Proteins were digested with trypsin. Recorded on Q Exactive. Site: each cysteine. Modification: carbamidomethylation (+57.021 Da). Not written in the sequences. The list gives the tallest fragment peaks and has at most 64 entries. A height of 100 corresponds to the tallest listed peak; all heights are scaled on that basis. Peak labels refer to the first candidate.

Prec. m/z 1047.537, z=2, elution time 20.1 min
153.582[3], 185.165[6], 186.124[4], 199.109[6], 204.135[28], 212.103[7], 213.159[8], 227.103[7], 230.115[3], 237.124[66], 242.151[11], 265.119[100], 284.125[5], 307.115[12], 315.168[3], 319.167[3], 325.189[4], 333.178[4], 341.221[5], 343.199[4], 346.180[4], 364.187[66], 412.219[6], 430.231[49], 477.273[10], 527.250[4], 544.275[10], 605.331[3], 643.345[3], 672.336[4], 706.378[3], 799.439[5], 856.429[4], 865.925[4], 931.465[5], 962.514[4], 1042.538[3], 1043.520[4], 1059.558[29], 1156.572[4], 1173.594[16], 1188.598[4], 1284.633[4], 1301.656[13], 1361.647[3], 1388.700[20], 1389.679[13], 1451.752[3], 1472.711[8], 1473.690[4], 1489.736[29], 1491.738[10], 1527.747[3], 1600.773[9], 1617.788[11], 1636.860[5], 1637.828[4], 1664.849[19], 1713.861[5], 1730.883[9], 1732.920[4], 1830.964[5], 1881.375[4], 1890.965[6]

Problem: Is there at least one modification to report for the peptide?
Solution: No, none to report.

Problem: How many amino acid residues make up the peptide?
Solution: A total of 18 residues.

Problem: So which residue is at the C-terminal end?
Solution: Lysine (K)

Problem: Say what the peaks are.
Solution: {"y2": 204.14, "y3": 333.18, "y4": 430.23, "y5": 544.28, "y6": 643.35, "y7": 799.44, "y8": 962.51, "y9": 1059.56, "y10": 1173.59, "y11": 1301.66, "y12": 1388.70, "y13": 1489.74, "y14": 1617.79, "y15": 1730.88, "b2": 265.12, "b3": 364.19, "b4": 477.27, "b5": 605.33, "b6": 706.38, "b12": 1451.75, "b14": 1664.85, "b16": 1890.97, "y2-H2O": 186.12, "y3-H2O": 315.17, "y4-H2O": 412.22, "y5-NH3": 527.25, "y9-NH3": 1042.54, "y10-NH3": 1156.57, "y11-NH3": 1284.63, "y13-NH3": 1472.71, "y14-NH3": 1600.77, "y15-NH3": 1713.86, "b3-H2O": 346.18, "a2": 237.12, "internal-VL-CO": 185.17, "internal-PE-CO": 199.11, "internal-NP": 212.10, "internal-VL": 213.16, "internal-PE": 227.10, "internal-QT": 230.12, "internal-LQ": 242.15, "internal-PEG": 284.13, "internal-LQT-H2O": 325.19, "internal-VLQ": 341.22, "internal-LQT": 343.20}

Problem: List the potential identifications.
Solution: TYVLQTSQNPYRVNPEGK
Posterior probability: 0.99

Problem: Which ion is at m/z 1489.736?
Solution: What appears at m/z 1489.736 is y13, namely the last 13 residues (TSQNPYRVNPEGK), charge 1+.